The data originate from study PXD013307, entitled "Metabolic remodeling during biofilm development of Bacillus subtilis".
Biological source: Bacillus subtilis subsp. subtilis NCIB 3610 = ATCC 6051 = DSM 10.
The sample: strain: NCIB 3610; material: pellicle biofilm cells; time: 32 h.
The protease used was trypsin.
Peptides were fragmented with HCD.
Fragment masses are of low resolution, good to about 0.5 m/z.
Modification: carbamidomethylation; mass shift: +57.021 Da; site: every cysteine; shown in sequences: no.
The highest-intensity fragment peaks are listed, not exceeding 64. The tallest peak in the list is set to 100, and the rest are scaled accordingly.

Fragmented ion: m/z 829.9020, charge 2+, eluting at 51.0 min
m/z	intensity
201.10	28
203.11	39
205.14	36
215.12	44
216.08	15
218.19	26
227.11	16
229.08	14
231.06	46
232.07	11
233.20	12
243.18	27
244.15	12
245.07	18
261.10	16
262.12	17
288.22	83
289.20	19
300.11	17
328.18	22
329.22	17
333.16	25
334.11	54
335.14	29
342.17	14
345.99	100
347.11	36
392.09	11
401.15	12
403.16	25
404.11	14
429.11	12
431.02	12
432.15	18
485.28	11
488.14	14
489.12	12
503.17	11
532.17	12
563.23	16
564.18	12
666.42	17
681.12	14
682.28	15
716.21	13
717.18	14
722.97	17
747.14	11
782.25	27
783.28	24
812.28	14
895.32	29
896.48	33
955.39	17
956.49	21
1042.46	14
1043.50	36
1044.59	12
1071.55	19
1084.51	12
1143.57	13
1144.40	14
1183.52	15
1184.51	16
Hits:
* TEDIGTFLTYDDLR 99%
Monoisotopic mass: 1657.7835 Da
Mass error: +3.6 ppm
Intensity explained: 30%
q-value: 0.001
Protein: Uncharacterized transcriptional regulatory protein YkoG (ykoG, O34903)
Organism: Bacillus subtilis
Order not shown by the fragments: T1-E2, I4-G5, Y10-D11, L13-R14
Peak identities:
b3 345.99
y2 288.22
b2 231.06
a2 203.11
y7 895.32
y6 782.25
y3 403.16
y10-NH3 1183.52
y5 681.12
a5 488.14
y8 1042.46
y9 1143.57